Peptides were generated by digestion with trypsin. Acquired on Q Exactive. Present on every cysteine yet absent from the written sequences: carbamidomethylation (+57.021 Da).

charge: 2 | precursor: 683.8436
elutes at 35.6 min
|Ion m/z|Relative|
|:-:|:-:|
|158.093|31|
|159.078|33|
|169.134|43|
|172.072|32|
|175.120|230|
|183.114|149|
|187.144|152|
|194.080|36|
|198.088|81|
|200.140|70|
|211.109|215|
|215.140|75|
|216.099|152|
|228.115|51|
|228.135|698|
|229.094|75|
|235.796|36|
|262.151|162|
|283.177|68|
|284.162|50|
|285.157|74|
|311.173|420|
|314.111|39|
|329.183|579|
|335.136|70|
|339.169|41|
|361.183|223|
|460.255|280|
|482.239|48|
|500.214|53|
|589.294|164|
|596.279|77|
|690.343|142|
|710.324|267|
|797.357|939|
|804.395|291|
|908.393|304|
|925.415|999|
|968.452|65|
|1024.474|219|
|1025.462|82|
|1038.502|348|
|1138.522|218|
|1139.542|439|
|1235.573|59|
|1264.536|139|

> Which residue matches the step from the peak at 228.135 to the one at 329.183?
Difference 101.048, in line with threonine (T) (residue mass 101.048).

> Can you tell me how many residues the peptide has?
It has 12 residues.

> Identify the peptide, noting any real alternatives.
LNTLQSNNGYSR [0.90]

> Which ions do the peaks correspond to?
y1-NH3+ at 158.09, int NG at 172.07, y1+ at 175.12, int TL-CO at 187.14, int NT-H2O at 198.09, a2+ at 200.14, b2-NH3+ at 211.11, int TL at 215.14, int NT at 216.10, b2+ at 228.14, int NN at 229.09, y2+ at 262.15, b3-H2O+ at 311.17, b3+ at 329.18, int NGY at 335.14, y4+ at 482.24, y5+ at 596.28, y6+ at 710.32, y7+ at 797.36, y8-NH3+ at 908.39, y8+ at 925.42, y9+ at 1038.50, y10+ at 1139.54, y11-H2O+ at 1235.57

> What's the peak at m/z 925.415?
At m/z 925.415: y8+, corresponding to the last 8 residues (QSNNGYSR), charge 1+.

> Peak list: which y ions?
y1, y2, y4, y5, y6, y7, y8, y9 and y10.